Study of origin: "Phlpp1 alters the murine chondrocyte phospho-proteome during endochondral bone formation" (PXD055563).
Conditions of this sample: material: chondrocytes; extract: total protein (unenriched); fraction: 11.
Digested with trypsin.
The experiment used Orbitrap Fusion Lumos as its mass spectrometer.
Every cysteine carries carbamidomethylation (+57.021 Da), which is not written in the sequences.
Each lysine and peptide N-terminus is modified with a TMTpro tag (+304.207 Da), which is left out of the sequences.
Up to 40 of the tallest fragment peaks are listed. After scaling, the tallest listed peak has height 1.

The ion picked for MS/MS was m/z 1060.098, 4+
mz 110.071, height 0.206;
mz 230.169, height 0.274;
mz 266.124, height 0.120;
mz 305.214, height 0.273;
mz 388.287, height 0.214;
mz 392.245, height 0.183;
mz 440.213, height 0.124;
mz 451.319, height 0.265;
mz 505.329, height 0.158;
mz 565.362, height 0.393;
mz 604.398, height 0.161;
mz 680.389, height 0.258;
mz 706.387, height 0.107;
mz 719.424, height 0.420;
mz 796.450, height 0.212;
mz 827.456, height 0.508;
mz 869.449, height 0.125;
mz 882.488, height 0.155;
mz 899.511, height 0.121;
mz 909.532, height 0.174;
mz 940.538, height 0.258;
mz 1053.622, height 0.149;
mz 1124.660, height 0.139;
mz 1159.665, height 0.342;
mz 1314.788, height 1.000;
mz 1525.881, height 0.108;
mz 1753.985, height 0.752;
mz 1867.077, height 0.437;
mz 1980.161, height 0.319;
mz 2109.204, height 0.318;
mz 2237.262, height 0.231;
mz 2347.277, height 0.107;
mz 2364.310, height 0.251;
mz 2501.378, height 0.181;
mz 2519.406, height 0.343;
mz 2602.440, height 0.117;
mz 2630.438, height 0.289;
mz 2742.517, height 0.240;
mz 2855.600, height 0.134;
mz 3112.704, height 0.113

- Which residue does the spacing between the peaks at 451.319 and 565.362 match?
  Spacing 114.043 -> asparagine (N), residue mass 114.043.

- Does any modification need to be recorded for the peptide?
  No, none.

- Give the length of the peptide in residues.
  Its length is 28 residues.

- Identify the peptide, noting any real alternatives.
  1. SIVDYKPNLDLLEQQHQLIQEALIFDNK - 99%

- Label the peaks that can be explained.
  1314.788 [b6]; 1753.985 [b10]; 827.456 [y4]; 1867.077 [b11]; 719.424 [b4]; 565.362 [y2]; 1980.161 [b12]; 2109.204 [b13]; 2630.438 [b17]; 305.214 [tag ion]; 451.319 [y1]; 940.538 [y5]; 680.389 [y3]; 2237.262 [b14]; 110.071 [immonium H]; 392.245 [b1]; 604.398 [b3]; 505.329 [b2]; 882.488 [b5]; 1053.622 [y6]; 1124.660 [y7]; 440.213 [PNLD internal]; 266.124 [QH internal]; 2602.440 [a17]; 1525.881 [b8]

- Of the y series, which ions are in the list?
  y1, y2, y3, y4, y5, y6 and y7.